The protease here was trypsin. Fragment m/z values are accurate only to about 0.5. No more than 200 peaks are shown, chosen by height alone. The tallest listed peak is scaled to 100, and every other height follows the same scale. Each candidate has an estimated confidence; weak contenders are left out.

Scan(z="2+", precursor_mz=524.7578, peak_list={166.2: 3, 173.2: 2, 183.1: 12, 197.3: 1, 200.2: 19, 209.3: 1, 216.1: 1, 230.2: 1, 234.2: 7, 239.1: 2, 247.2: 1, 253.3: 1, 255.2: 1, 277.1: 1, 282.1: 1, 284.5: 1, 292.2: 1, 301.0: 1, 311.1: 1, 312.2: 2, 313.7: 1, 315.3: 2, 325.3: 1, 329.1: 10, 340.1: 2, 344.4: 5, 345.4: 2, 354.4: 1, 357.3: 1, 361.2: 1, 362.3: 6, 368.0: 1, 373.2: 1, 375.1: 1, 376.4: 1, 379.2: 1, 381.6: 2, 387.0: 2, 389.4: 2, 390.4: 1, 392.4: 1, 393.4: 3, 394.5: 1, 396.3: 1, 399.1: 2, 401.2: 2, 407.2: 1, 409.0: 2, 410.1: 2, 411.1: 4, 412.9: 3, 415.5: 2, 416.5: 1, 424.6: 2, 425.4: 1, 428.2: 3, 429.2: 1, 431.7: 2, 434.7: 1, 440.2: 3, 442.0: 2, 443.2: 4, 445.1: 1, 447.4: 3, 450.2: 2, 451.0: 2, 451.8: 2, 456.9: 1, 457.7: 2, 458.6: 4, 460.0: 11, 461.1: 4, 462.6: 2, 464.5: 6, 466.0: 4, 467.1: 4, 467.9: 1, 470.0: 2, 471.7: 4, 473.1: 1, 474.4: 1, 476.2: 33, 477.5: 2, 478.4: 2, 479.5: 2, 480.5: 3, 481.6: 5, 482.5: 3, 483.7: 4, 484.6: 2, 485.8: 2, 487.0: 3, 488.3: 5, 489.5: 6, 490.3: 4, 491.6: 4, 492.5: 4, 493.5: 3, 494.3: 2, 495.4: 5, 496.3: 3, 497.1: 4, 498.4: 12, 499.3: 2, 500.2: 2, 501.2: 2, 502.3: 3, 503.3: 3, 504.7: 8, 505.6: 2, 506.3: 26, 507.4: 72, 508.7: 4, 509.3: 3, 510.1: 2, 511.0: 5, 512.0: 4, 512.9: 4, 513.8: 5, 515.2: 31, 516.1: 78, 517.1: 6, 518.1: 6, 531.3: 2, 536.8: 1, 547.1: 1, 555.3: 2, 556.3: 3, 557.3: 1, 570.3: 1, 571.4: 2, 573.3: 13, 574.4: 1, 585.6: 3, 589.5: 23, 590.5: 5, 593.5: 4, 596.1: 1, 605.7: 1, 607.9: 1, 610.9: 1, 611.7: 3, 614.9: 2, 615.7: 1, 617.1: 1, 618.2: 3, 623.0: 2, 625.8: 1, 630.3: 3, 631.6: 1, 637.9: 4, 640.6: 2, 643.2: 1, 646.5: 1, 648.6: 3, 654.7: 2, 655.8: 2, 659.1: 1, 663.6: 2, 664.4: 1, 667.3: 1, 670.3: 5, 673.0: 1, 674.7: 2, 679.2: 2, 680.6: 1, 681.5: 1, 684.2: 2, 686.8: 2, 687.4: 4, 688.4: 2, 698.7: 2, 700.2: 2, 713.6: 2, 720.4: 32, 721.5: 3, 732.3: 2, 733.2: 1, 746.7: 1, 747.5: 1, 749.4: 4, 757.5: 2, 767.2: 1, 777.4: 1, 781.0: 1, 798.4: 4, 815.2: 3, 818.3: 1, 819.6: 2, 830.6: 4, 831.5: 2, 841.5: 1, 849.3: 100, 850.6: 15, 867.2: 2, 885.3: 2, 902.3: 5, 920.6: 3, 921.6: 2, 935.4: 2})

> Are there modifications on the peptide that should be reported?
No modification to report.

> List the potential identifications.
#1 AQEMLNQSK (prob. 0.99)

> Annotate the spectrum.
234.2 (y_2), 362.3 (y_3), 476.2 (y_4), 589.5 (y_5), 720.4 (y_6), 849.3 (y_7), 200.2 (b_2), 329.1 (b_3), 460.0 (b_4), 573.3 (b_5), 687.4 (b_6), 183.1 (b_2-NH3), 443.2 (b_4-NH3), 555.3 (b_5-H2O), 556.3 (b_5-NH3), 670.3 (b_6-NH3), 516.1 (prec-H2O++), 461.1 (b_4 isotope), 557.3 (b_5-NH3 isotope), 574.4 (b_5 isotope), 590.5 (y_5 isotope), 688.4 (b_6 isotope), 721.5 (y_6 isotope)